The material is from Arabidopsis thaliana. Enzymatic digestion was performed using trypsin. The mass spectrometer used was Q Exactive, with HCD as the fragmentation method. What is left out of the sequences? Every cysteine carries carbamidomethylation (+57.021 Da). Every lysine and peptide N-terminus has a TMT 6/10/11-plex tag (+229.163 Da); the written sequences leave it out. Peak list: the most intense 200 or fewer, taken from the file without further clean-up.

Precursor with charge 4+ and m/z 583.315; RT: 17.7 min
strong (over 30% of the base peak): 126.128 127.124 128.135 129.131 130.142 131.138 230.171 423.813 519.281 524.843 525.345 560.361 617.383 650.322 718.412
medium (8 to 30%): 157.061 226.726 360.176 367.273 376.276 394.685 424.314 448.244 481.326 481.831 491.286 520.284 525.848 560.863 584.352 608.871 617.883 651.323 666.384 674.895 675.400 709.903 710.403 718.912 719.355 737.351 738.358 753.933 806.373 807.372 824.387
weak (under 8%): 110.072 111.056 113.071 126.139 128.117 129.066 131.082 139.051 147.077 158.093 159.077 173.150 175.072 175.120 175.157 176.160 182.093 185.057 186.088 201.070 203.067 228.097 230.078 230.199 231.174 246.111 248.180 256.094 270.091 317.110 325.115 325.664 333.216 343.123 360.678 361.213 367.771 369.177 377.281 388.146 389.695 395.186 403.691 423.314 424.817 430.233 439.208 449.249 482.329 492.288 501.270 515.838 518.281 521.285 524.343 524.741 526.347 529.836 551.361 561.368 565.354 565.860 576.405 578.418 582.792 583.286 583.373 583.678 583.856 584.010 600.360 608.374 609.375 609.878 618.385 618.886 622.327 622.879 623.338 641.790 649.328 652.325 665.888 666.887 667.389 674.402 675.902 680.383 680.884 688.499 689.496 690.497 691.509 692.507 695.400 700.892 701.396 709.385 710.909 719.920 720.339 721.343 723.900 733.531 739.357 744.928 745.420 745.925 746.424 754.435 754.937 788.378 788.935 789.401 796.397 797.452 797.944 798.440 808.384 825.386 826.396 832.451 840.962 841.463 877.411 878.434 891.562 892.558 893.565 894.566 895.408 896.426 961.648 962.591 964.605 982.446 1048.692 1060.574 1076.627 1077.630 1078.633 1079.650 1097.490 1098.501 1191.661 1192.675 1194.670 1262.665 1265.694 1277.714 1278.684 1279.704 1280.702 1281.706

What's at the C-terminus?
Lysine, K.

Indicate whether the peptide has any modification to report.
No reportable modification.

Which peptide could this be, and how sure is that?
MSAMSSASDNASDLKK
Confidence: highly likely, 90%

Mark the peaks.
{"126.13": "reporter ion", "127.12": "reporter ion", "128.14": "reporter ion", "129.13": "reporter ion", "130.14": "reporter ion", "131.08": "internal-SA-CO", "131.14": "reporter ion", "147.08": "internal-SS-CO", "157.06": "internal-SS-H2O", "158.09": "internal-NA-CO", "159.08": "internal-SA", "175.07": "internal-SS", "185.06": "internal-SD-H2O", "186.09": "internal-NA", "203.07": "internal-SD", "228.10": "internal-SSA-H2O", "230.08": "internal-DN", "230.17": "whole tag", "231.17": "whole tag 13C", "246.11": "internal-SSA", "317.11": "internal-SDN", "333.22": "a1", "361.21": "b1", "367.27": "y2++", "367.77": "y2++ 13C", "376.28": "y1", "377.28": "y1 13C", "388.15": "internal-ASDN", "423.81": "y3++", "424.31": "y3++ 13C", "424.82": "y3++ 13C2", "430.23": "b2-H2O", "448.24": "b2", "449.25": "b2 13C", "481.33": "y4++", "481.83": "y4++ 13C", "482.33": "y4++ 13C2", "491.29": "a3", "492.29": "a3 13C", "501.27": "b3-H2O", "515.84": "y5-H2O++", "519.28": "b3", "520.28": "b3 13C", "521.29": "b3 13C2", "524.84": "y5++", "525.35": "y5++ 13C", "525.85": "y5++ 13C2", "526.35": "y5++ 13C3", "551.36": "y6-H2O++", "560.36": "y6++", "560.86": "y6++ 13C", "561.37": "y6++ 13C2", "608.37": "y7-H2O++", "608.87": "y7-NH3++", "609.38": "y7-NH3++ 13C", "609.88": "y7-NH3++ 13C2", "617.38": "y7++", "617.88": "y7++ 13C", "618.39": "y7++ 13C2", "618.89": "y7++ 13C3", "622.33": "a4", "623.34": "a4 13C", "650.32": "b4", "651.32": "b4 13C", "652.33": "b4 13C2", "665.89": "y8-H2O++", "666.38": "y8-NH3++", "666.89": "y8-NH3++ 13C", "667.39": "y8-NH3++ 13C2", "674.90": "y8++", "675.40": "y8++ 13C", "675.90": "y8++ 13C2", "709.90": "y9-NH3++", "710.40": "y9-NH3++ 13C", "710.91": "y9-NH3++ 13C2", "718.41": "y9++", "718.91": "y9++ 13C", "733.53": "y2", "737.35": "b5", "738.36": "b5 13C", "739.36": "b5 13C2", "744.93": "y10-H2O++", "745.42": "y10-NH3++", "745.93": "y10-NH3++ 13C", "746.42": "y10-NH3++ 13C2", "753.93": "y10++", "754.44": "y10++ 13C", "754.94": "y10++ 13C2", "788.94": "y11-NH3++", "796.40": "a6", "797.45": "y11++", "797.94": "y11++ 13C", "798.44": "y11++ 13C2", "806.37": "b6-H2O", "807.37": "b6-H2O 13C", "808.38": "b6-H2O 13C2", "824.39": "b6", "825.39": "b6 13C", "826.40": "b6 13C2", "832.45": "y12-NH3++", "840.96": "y12++", "841.46": "y12++ 13C", "877.41": "b7-H2O", "961.65": "y4", "982.45": "b8", "1097.49": "b9", "1098.50": "b9 13C"}